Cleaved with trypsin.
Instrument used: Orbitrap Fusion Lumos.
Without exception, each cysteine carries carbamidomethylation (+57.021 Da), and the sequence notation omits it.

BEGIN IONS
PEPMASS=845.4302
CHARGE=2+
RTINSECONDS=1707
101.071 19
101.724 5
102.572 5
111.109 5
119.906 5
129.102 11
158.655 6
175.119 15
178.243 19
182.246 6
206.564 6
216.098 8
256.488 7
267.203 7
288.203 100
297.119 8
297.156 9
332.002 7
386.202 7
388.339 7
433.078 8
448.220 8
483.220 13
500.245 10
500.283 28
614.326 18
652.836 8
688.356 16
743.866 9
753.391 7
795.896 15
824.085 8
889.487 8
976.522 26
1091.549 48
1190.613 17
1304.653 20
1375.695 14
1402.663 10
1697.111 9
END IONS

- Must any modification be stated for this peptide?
  Modifications to report: none.

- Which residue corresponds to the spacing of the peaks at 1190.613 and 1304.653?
  For a gap of 114.040, the match is asparagine (N), with residue mass 114.043.

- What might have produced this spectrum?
  VSQANVDSFKNPDIR
Assignment confidence: almost certain
Other possibilities: none close

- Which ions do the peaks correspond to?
  - y2+, 288.203
- y9+, 1091.549
- y4+, 500.283
- y8+, 976.522
- y11+, 1304.653
- imm. Q, 101.071
- y5+, 614.326
- y10+, 1190.613
- y12++, 688.356
- y14++, 795.896
- y1+, 175.119
- y12+, 1375.695
- b5-NH3+, 483.220
- b13+, 1402.663
- b5+, 500.245
- b3-H2O+, 297.156
- y13-NH3++, 743.866
- internal SQ, 216.098
- y11++, 652.836
- y7+, 889.487
- b4+, 386.202

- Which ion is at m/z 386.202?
  m/z 386.202 is b4+: the first 4 residues (VSQA), charge 1+.

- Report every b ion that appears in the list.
  b4, b5 and b13.

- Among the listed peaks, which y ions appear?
  y1, y2, y4, y5, y7, y8, y9, y10, y11, y12 and y14.